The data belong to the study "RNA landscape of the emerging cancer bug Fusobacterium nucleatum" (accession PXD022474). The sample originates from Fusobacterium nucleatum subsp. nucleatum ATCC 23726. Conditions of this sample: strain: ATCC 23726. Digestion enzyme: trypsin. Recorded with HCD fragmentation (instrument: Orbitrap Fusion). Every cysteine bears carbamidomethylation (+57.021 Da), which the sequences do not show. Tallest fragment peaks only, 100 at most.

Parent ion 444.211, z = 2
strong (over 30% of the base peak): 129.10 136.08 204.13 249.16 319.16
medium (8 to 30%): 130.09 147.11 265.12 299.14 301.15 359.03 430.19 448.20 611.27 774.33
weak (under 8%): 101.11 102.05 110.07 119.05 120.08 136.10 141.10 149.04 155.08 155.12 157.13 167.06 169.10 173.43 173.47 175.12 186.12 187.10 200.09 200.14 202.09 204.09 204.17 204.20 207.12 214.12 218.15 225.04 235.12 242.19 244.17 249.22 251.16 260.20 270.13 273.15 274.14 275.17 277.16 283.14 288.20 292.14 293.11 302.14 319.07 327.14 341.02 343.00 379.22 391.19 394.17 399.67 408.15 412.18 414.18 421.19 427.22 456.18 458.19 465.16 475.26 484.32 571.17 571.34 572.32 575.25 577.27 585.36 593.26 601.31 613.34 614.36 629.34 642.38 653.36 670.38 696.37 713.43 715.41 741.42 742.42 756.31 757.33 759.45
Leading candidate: IYYEN(+0.98)GK, confident, 98%
PTMs: deamidation on N5
Formula: C41H58N8O14
Intensity explained: 74%
Observed mass: 886.407 Da
Order not shown by the fragments: none
Marked peaks:
imm K: 101.11
imm E: 102.05
y1-H2O+: 129.10
y1-NH3+: 130.09
imm Y: 136.08
y1+: 147.11
y2-H2O+: 186.12
y2+: 204.13
a2+: 249.16
internal-YE-CO: 265.12
b2+: 277.16
internal-YE: 293.11
internal-YY-CO: 299.14
y3-H2O+: 301.15
y3-NH3+: 302.14
y3+: 319.16
internal-YY: 327.14
y4-H2O+: 430.19
y4+: 448.20
internal-YYE: 456.18
internal-YEN(+0.98)G: 465.16
y5-H2O+: 593.26
y5+: 611.27
y6-H2O+: 756.31
y6+: 774.33